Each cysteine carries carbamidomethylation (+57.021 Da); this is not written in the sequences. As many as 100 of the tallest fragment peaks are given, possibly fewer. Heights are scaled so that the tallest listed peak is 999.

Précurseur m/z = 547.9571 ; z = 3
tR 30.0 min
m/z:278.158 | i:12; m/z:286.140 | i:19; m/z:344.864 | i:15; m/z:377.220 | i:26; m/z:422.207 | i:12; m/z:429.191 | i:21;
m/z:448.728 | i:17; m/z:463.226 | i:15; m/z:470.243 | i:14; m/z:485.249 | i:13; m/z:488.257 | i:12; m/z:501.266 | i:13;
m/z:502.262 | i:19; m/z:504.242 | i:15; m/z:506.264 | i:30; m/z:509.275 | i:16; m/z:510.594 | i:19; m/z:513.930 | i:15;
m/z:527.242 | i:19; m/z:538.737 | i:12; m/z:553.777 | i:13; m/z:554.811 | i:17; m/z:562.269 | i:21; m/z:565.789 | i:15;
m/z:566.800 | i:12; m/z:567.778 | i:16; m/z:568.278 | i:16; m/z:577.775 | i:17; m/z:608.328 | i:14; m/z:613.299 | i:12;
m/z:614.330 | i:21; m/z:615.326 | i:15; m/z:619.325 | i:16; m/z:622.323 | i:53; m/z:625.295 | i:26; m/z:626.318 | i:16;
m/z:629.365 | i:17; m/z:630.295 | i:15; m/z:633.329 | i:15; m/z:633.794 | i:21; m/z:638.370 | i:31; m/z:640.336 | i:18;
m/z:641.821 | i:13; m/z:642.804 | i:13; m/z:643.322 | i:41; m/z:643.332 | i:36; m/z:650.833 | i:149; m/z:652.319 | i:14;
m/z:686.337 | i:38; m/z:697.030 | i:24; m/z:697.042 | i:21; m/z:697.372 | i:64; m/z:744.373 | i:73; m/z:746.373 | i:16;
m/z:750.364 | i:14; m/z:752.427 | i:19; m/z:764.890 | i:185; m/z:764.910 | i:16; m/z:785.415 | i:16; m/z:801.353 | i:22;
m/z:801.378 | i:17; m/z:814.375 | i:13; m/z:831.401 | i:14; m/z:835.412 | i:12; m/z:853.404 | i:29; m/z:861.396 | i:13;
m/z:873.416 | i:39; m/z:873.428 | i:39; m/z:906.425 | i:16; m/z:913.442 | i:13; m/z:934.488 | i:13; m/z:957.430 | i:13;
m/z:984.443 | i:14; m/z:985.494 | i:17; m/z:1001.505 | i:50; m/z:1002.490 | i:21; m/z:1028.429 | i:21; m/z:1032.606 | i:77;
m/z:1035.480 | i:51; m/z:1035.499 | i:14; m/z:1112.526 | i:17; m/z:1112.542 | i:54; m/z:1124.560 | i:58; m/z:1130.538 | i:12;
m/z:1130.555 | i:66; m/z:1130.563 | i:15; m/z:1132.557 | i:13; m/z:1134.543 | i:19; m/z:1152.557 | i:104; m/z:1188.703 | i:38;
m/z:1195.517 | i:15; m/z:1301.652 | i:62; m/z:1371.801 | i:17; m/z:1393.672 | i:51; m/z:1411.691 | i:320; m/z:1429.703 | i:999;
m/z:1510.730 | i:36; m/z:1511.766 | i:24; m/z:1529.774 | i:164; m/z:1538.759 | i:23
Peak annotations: 278.158: y2 +MK; 377.220: y3 +V; 506.264: y4 +Q(+0.98); 643.322: y5 +H; 744.373: y6 +T; 873.416: y7 +E; 1001.505: y8 +K; 501.266: y8++; 1130.555: y9 +E; 565.789: y9++; 622.323: y10++ +I; 650.833: y11++ +G; 1429.703: y12 +E; 764.890: y13++ +V; 633.329: b11++; 488.257: y4-H2O; 1112.542: y9-H2O; 641.821: y11-H2O++; 1411.691: y12-H2O; 1511.766: y13-NH3; 752.427: b7-NH3; 286.140: int. VEG
Matches:
  LVEGIEKETHQ(+0.98)VMK (99%)
PTMs: deamidation on Q11 | Elemental formula: C71H120N18O24S | Calculated monoisotopic mass: 1640.8444 Da | Error: +3.1 ppm | Bond coverage: 12 of 13 | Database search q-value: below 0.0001 | Source protein: RidA family protein (D1631_01585, A0A3M7TCN2) | Protein's organism: Chryseobacterium nematophagum

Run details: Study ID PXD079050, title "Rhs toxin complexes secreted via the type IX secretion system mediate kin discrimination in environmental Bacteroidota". The sample originates from Chryseobacterium nematophagum. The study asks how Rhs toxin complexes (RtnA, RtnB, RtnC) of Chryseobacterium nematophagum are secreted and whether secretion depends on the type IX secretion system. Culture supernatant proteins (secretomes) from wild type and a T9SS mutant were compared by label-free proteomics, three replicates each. Recorded for this sample: material: culture supernatant (secreted proteins); genotype: wild type; time: overnight culture; extract: TCA precipitation. The protease used was trypsin. The peptides were measured on timsTOF HT.